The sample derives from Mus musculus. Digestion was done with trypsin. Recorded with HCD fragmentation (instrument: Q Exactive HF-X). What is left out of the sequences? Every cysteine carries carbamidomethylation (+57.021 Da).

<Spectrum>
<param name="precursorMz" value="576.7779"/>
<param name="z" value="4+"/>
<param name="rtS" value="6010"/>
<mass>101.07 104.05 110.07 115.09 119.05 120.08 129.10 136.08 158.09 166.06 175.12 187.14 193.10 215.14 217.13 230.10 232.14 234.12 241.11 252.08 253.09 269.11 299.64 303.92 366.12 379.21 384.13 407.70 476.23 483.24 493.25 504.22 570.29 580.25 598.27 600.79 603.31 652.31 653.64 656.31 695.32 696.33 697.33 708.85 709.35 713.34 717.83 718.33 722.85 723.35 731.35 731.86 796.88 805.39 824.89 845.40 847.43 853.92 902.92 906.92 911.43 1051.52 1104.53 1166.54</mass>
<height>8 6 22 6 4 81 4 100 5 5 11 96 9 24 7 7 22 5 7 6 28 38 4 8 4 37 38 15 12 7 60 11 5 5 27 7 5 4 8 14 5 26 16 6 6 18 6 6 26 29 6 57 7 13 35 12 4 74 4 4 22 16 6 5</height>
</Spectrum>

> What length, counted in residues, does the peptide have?
Residue count: 19.

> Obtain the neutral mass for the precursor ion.
2303.082 Da, i.e. (m/z − 1.00728) × 4.

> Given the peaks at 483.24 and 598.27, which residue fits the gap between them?
The distance between the peaks is 115.03, which fits the residue mass of aspartate (D), 115.03.

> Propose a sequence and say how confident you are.
TIMHDPFAMRPFFGYNFGR
Probability: 99%

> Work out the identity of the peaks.
175.12 = y_1 | 232.14 = y_2 | 379.21 = y_3 | 493.25 = y_4 | 656.31 = y_5 | 713.34 = y_6 | 1104.53 = y_9 | 696.33 = y_11++ | 731.86 = y_12++ | 805.39 = y_13++ | 853.92 = y_14++ | 911.43 = y_15++ | 653.64 = y_16+++ | 697.33 = y_17+++ | 215.14 = b_2 | 483.24 = b_4 | 598.27 = b_5 | 299.64 = b_5++ | 695.32 = b_6 | 600.79 = b_10++ | 722.85 = b_12++ | 824.89 = b_14++ | 158.09 = y_1-NH3 | 476.23 = y_4-NH3 | 723.35 = y_12-NH3++ | 796.88 = y_13-NH3++ | 845.40 = y_14-NH3++ | 902.92 = y_15-NH3++ | 580.25 = b_5-H2O | 187.14 = a_2 | 241.11 = internal MH-CO | 253.09 = internal HD | 269.11 = internal MH | 384.13 = internal MHD | 603.31 = internal PFAMR | 104.05 = imm M | 110.07 = imm H | 120.08 = imm F | 136.08 = imm Y

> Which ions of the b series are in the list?
b2, b4, b5, b6, b10, b12 and b14.

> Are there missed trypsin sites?
No missed sites.

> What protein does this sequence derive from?
Phosphoenolpyruvate carboxykinase [GTP], mitochondrial (Pck2, Q8BH04), residues 492 to 510.

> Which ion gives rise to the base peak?
The signal at m/z 136.08 is annotated imm Y: the immonium ion of tyrosine.